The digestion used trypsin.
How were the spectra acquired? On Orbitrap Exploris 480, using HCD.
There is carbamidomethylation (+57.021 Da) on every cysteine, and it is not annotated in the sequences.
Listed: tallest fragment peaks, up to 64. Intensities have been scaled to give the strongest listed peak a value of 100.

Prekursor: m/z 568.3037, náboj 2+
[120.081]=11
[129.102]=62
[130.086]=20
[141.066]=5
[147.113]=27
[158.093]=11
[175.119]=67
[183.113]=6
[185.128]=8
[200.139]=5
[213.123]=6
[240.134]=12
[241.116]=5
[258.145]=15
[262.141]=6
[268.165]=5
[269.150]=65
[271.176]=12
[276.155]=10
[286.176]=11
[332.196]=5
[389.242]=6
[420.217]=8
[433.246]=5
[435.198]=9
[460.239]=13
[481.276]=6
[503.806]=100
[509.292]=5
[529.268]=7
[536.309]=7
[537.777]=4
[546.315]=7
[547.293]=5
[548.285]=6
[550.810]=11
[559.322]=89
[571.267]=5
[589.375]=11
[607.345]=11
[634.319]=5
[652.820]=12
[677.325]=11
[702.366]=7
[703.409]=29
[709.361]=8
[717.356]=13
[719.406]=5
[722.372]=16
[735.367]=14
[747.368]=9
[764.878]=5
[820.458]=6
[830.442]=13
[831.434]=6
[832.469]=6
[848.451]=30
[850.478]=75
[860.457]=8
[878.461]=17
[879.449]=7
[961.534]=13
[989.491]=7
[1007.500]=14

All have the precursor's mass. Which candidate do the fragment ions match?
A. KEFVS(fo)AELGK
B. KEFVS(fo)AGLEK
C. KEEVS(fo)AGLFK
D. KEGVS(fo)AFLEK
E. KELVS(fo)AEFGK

Option D. Looking at matched b and y ions, we get 5 for A, 9 for B, 6 for C, 13 for D and 5 for E.

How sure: 0.90
Peak annotations:
147.113,y1+
276.155,y2+
389.242,y3+
536.309,y4+
607.345,y5+
722.372,y6+
878.461,y8+
1007.500,y9+
258.145,b2+
529.268,b5+
747.368,b7+
860.457,b8+
989.491,b9+
129.102,y1-H2O+
130.086,y1-NH3+
240.134,b2-H2O+
241.116,b2-NH3+
120.081,imm. F